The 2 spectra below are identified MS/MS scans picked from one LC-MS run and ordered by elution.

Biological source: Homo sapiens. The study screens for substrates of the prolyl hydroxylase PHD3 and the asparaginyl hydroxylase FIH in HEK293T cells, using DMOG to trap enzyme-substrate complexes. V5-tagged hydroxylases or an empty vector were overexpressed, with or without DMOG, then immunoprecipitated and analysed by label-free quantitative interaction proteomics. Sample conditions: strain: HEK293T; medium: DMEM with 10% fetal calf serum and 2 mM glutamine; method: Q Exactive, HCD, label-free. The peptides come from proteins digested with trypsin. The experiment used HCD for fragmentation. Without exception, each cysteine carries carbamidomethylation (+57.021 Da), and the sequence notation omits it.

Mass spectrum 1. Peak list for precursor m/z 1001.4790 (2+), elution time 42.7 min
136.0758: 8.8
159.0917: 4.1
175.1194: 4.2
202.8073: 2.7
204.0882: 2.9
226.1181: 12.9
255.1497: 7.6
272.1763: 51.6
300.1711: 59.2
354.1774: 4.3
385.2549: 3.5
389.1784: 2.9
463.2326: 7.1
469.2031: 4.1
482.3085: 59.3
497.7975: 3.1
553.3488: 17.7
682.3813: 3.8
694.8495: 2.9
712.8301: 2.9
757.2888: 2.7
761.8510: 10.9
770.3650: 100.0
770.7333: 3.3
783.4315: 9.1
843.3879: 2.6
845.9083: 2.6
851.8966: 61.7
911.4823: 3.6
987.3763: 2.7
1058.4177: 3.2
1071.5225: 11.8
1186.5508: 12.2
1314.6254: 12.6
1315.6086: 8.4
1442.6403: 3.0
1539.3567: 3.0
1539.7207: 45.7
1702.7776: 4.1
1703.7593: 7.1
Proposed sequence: WIYPQQDCQTEAPPLR (0.99)
Species: Homo sapiens
Neutral mass: 2000.943 Da
Residues whose order the peaks leave open: W1-I2, P4-Q5, P14-L15
Assignments: immonium Y at 136.0758; immonium W at 159.0917; y1 at 175.1194; internal PQ at 226.1181; a2 at 272.1763; b2 at 300.1711; internal PQQ at 354.1774; y3 at 385.2549; internal YPQ at 389.1784; b3 at 463.2326; internal PQQD at 469.2031; y4 at 482.3085; y5 at 553.3488; y6 at 682.3813; y12-18(2+) at 712.8301; internal PQQDCQ at 757.2888; y13-17(2+) at 761.8510; y13(2+) at 770.3650; y7 at 783.4315; y14-17(2+) at 843.3879; y14(2+) at 851.8966; y8 at 911.4823; y9 at 1071.5225; y10 at 1186.5508; y11 at 1314.6254; y13 at 1539.7207; y14 at 1702.7776

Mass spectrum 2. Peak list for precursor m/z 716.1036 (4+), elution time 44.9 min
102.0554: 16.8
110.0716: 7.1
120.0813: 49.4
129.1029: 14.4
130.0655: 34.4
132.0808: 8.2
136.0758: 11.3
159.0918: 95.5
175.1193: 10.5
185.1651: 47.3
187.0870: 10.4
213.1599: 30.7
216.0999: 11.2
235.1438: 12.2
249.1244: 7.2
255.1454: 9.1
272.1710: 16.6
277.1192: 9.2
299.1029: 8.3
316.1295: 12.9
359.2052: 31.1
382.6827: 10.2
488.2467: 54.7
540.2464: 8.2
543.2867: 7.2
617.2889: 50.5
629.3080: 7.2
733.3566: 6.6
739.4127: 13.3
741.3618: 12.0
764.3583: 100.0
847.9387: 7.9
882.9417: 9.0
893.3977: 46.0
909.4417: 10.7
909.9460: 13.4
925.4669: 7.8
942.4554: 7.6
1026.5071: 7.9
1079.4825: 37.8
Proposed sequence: VLSNTGWGQTPVKQNTAWEFEESPR (0.90)
Species: Homo sapiens
Neutral mass: 2860.385 Da
Residues whose order the peaks leave open: V1-L2, S3-T10, P11-A17
Assignments: immonium E at 102.0554; immonium F at 120.0813; immonium W at 159.0918; y1 at 175.1193; a2 at 185.1651; b2 at 213.1599; internal NT at 216.0999; internal EF-28 at 249.1244; y2-17 at 255.1454; y2 at 272.1710; internal EF at 277.1192; internal WE at 316.1295; y3 at 359.2052; y6(2+) at 382.6827; y4 at 488.2467; y8(2+) at 540.2464; y5 at 617.2889; b7-17 at 741.3618; y6 at 764.3583; b16-17(2+) at 847.9387; y7 at 893.3977; y15(2+) at 909.4417; y15(2+)+i at 909.9460; b10-18 at 1026.5071; y8 at 1079.4825